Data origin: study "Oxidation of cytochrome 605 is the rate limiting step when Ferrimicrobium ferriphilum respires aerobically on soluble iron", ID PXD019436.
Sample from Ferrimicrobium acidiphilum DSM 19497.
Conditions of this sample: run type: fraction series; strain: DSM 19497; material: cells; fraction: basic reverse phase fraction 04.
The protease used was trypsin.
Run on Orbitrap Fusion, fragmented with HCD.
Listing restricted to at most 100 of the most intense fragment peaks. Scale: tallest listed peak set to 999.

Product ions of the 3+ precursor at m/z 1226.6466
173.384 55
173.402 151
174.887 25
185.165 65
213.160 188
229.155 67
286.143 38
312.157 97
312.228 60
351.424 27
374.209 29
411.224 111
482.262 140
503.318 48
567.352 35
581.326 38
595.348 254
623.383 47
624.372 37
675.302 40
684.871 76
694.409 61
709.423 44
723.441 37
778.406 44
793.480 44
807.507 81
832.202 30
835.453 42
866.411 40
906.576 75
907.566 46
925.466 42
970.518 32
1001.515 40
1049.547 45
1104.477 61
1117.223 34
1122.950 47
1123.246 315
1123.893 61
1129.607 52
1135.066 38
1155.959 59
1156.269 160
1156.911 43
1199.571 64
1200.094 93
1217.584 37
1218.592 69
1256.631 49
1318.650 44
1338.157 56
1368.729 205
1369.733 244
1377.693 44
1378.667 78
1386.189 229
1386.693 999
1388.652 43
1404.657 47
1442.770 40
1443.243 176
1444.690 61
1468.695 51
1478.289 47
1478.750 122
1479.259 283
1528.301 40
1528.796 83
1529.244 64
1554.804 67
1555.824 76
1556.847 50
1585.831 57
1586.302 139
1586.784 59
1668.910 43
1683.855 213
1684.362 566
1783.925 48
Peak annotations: -
Proposed sequence: unidentified